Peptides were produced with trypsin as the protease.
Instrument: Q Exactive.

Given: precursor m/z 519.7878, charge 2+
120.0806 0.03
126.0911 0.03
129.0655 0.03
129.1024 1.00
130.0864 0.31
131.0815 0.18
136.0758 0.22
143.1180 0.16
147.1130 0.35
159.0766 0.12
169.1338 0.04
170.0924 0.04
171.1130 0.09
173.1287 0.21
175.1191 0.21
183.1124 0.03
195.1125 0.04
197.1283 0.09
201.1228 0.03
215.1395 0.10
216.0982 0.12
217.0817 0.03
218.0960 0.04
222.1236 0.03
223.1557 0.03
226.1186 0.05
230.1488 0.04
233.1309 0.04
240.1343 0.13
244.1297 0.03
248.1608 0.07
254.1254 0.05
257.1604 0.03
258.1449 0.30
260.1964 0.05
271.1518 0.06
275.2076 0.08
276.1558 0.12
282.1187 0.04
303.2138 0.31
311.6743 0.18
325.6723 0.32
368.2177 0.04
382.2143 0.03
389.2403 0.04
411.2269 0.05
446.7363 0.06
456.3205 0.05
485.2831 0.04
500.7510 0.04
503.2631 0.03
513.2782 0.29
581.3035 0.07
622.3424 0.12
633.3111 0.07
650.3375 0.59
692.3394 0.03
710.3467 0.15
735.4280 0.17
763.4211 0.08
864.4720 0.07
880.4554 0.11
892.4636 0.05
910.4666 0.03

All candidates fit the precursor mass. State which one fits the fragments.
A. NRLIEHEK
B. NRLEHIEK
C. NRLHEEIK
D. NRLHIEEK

Answer: B

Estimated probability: 99%
Peak annotations:
129.1024  y1-H2O
130.0864  y1-NH3
147.1130  y1
254.1254  b2-NH3
258.1449  y2-H2O
271.1518  b2
276.1558  y2
325.6723  b5 2+
382.2143  b6 2+
389.2403  y3
446.7363  b7 2+
485.2831  a4
513.2782  b4
622.3424  a5
633.3111  b5-NH3
650.3375  b5
735.4280  a6
763.4211  b6
864.4720  a7
892.4636  b7